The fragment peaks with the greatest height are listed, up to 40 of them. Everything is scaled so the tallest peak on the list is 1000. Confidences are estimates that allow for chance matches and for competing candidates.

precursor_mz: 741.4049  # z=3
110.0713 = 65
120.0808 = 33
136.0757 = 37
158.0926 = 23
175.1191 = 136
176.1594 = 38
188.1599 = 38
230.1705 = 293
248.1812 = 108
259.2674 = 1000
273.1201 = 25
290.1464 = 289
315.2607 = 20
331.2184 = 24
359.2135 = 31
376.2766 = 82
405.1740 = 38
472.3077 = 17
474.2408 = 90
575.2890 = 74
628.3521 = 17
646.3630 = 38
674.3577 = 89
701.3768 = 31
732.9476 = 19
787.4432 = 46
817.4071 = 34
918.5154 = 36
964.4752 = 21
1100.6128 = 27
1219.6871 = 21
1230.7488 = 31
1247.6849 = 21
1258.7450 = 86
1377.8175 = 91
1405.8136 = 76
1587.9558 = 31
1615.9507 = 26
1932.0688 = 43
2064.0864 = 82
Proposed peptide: [TMT6plex]-EDTVIGGK[TMT6plex]FPITTN[Deamidated]DR
How sure: almost certain
PTMs: a TMT 6/10/11-plex tag on the N-terminus, a TMT 6/10/11-plex tag on K8 and deamidation on N14
Calculated monoisotopic mass: 2221.1996 Da
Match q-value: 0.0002
Taxon: Bacillus subtilis
Matched peaks: Imm-F 120.0808 | y1-NH3+ 158.0926 | y1+ 175.1191 | whole tag 230.1705 | y2-NH3+ 273.1201 | y2+ 290.1464 | a1+ 331.2184 | b1+ 359.2135 | y3+ 405.1740 | internal-GGK[TMT6plex] 472.3077 | b2+ 474.2408 | b3+ 575.2890 | a4+ 646.3630 | b4+ 674.3577 | b5+ 787.4432 | y7+ 817.4071 | y8+ 964.4752 | a8+ 1230.7488 | b8+ 1258.7450 | a9+ 1377.8175 | b9+ 1405.8136 | a11+ 1587.9558 | b11+ 1615.9507

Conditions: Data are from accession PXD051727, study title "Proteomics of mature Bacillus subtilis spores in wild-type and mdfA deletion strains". In terms of species, the sample is from Bacillus subtilis PY79. Sample conditions: strain: PY79; material: mature spores; extract: high pH reversed-phase peptide fraction; fraction: 4. The peptides come from proteins digested with trypsin. Instrument for these spectra: Orbitrap Fusion.